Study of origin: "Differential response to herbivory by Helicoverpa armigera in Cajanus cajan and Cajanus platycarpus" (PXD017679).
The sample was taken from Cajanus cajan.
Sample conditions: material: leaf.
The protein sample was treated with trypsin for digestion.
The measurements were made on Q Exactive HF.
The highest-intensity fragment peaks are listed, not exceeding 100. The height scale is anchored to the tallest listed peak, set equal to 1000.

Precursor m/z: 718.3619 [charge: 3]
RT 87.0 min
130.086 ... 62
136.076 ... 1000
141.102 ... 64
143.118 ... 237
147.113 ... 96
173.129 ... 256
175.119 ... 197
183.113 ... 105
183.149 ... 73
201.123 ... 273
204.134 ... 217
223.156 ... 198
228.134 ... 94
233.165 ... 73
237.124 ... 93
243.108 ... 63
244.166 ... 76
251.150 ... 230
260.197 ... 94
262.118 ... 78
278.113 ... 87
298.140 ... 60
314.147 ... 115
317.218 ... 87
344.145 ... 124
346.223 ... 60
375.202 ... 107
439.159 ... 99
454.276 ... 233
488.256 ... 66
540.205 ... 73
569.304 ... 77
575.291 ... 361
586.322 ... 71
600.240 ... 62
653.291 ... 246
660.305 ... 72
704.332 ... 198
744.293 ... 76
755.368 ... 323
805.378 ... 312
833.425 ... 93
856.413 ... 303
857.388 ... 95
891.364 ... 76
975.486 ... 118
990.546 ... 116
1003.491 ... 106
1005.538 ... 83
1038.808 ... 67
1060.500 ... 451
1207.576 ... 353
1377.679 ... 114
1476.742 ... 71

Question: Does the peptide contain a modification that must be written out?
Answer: None to report.

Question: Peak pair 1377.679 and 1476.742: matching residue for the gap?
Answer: The residue matching the gap of 99.063 is valine (V), residue mass 99.068.

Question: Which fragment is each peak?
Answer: {"130.086": "y1-NH3", "136.076": "immonium Y", "147.113": "y1", "173.129": "a2", "183.113": "b2-H2O", "201.123": "b2", "204.134": "y2", "223.156": "HI-CO internal", "228.134": "AVG internal", "243.108": "NQ internal", "251.150": "HI internal", "278.113": "YN internal", "314.147": "NQA internal", "317.218": "y3", "375.202": "GIFG internal", "439.159": "GEDH internal", "454.276": "y4", "569.304": "y5", "660.305": "b6-NH3", "755.368": "y7", "833.425": "b8", "856.413": "y8", "1003.491": "y9", "1060.500": "y10", "1207.576": "y11", "1377.679": "y13", "1476.742": "y14"}

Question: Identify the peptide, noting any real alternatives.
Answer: VTYNQAVGIFGFTGEDHIGK
Certainty: confident, 99%

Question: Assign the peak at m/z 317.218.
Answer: That's y3 at m/z 317.218, in other words the last 3 residues (IGK), charge 1+.

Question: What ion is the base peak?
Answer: The peak at m/z 136.076 is immonium Y: the immonium ion of tyrosine.

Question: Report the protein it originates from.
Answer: Tryptophan--tRNA ligase, cytoplasmic (KK1_012399, A0A151TGC9), residues 191 to 210.